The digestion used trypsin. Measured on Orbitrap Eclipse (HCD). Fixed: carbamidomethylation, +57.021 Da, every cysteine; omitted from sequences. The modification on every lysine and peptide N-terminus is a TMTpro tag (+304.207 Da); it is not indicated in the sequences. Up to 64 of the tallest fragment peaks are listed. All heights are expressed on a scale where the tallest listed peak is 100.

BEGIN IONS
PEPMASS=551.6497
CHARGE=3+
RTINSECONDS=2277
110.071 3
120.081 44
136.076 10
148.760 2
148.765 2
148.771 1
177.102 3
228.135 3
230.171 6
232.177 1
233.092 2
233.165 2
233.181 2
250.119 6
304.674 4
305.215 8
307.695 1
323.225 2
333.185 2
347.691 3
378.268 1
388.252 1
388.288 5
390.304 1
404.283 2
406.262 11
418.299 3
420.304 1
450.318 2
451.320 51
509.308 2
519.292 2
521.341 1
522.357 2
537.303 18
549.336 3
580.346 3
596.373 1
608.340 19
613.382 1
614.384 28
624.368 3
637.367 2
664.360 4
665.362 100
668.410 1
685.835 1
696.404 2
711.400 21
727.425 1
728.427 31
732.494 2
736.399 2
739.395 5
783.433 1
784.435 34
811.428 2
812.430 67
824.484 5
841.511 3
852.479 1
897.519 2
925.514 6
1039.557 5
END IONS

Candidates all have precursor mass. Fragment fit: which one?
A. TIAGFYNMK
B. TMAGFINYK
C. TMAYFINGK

Answer: B (TMAGFINYK). Matched b and y ions by option: 3 for A, 12 for B and 4 for C.

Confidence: almost certain, 99%
Fragment ions:
120.08: imm F
136.08: imm Y
228.14: int(IN)
305.22: whole tag
307.70: y2++
378.27: a1+
406.26: b1+
451.32: y1+
509.31: a2+
519.29: b2-H2O+
537.30: b2+
580.35: a3+
596.37: y2-H2O+
608.34: b3+
614.38: y2+
637.37: a4+
665.36: b4+
711.40: y3-NH3+
728.43: y3+
784.44: a5+
812.43: b5+
824.48: y4-NH3+
841.51: y4+
897.52: a6+
925.51: b6+
1039.56: b7+